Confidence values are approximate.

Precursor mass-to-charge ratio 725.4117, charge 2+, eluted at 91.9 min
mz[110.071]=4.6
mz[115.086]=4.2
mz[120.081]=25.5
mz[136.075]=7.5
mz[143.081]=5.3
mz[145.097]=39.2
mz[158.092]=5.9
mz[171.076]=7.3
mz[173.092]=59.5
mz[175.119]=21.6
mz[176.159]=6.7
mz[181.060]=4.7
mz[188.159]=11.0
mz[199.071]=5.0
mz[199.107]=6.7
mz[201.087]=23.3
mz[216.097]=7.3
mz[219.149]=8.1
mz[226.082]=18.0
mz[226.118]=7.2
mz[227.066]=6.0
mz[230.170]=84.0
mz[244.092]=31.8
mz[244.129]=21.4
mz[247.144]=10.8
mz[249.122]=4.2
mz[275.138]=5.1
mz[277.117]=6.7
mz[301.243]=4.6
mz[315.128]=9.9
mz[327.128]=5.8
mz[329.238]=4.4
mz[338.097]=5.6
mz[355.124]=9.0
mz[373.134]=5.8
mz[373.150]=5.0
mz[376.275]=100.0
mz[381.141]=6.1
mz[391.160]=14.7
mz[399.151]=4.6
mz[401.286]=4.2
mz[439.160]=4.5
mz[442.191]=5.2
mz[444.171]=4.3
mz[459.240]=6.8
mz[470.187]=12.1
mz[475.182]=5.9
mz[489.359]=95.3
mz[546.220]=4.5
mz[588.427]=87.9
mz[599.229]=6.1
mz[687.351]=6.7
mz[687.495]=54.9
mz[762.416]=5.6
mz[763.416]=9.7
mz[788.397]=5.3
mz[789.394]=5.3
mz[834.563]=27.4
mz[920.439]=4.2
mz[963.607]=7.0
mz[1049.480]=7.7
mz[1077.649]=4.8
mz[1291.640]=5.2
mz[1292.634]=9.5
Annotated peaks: {"y1 +K[+229.1629]": 376.28, "y2 +L": 489.36, "y3 +V": 588.43, "y4 +V": 687.50, "y5 +F": 834.56, "y6 +E": 963.61, "y7 +N": 1077.65, "b2 +TA": 173.09, "b3 +A": 244.13, "b3-H2O": 226.12, "b5-NH3": 470.19, "b6-NH3": 599.23, "a2": 145.10, "AA-CO internal": 115.09, "AA internal": 143.08, "AE internal": 201.09, "EN-CO internal": 216.10, "FV-CO internal": 219.15, "EN-H2O internal": 226.08, "EN internal": 244.09, "FV internal": 247.14, "EF-CO internal": 249.12, "EF internal": 277.12, "AEN internal": 315.13, "ENE-H2O internal": 355.12, "ENE internal": 373.13, "NEF-H2O internal": 373.15, "NEF internal": 391.16, "AENE internal": 444.17, "Imm-F": 120.08, "tag ion": 230.17}
Candidate: TAAENEFVVLK[+229.1629] (99%)
Modified residues: a TMT 6/10/11-plex tag on K11
Theoretical neutral mass: 1448.8078 Da
Error: +0.7 ppm
Share of listed intensity explained: 79%
Cleavages seen: 9 of 10
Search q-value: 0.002
Observed mass: 1448.809 Da
Order not shown by the fragments: T1-A2

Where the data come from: Sample from Homo sapiens. Conditions of this sample: strain: KKU-213; material: biliary tract cancer cells; extract: whole proteome. Digested with trypsin. Mass spectrometer used: Q Exactive.